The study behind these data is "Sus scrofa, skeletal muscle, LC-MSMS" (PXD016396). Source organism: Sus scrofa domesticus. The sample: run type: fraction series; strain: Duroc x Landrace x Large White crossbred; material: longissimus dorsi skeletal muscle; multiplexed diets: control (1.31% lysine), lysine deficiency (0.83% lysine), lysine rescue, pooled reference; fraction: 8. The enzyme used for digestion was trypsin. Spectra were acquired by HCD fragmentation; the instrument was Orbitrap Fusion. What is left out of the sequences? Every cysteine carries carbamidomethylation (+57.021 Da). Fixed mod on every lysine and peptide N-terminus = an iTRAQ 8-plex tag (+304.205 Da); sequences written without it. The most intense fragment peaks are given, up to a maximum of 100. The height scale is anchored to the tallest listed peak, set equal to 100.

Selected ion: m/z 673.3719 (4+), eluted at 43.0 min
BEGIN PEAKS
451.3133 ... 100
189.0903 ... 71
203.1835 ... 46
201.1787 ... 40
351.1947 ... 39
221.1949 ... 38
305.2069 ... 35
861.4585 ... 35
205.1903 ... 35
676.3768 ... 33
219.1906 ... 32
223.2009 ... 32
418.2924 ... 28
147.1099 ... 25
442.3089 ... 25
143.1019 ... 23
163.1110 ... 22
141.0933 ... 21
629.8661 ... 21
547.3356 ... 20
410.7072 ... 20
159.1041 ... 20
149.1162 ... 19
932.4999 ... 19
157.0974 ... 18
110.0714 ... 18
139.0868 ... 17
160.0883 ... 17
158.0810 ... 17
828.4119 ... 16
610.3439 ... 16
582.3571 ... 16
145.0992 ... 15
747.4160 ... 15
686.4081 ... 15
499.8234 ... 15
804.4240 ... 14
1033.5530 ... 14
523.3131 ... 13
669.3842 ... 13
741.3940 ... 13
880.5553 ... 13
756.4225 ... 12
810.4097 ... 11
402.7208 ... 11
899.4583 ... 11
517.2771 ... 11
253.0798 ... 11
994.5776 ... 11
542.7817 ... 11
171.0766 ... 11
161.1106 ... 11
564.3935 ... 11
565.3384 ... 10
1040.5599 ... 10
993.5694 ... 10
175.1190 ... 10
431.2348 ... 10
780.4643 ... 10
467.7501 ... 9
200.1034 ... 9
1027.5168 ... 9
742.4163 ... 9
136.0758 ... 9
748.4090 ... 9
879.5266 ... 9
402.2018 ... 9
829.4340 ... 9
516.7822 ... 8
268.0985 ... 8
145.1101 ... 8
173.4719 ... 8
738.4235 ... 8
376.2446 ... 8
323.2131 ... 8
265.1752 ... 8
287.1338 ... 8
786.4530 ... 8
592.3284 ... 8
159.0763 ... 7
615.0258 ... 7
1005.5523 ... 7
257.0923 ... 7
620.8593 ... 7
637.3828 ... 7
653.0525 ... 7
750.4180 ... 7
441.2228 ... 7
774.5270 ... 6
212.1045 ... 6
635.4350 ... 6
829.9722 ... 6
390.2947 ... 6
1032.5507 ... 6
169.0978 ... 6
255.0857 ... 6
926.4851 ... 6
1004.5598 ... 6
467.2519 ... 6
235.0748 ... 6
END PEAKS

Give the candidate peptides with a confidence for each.
LEEAGGATSAQIEMN[Deamidated]KK
Certainty: 98%

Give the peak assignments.
- 451.31: y(1)
- 442.31: y(2) 2+
- 499.82: y(3) 2+
- 565.34: y(4) 2+
- 629.87: y(5) 2+
- 686.41: y(6) 2+
- 418.29: b(1)
- 547.34: b(2)
- 676.38: b(3)
- 747.42: b(4)
- 804.42: b(5)
- 861.46: b(6)
- 932.50: b(7)
- 1033.55: b(8)
- 620.86: y(5)-H2O 2+
- 390.29: a(1)
- 1005.55: a(8)
- 287.13: internal-SAQ

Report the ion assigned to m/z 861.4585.
For m/z 861.4585, the assignment is b(6): the first 6 residues (LEEAGG), charge 1+.

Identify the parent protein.
Myosin-2 (MYH2, Q9TV63), residues 1154 to 1170; it is shared, with other genes numbering 12.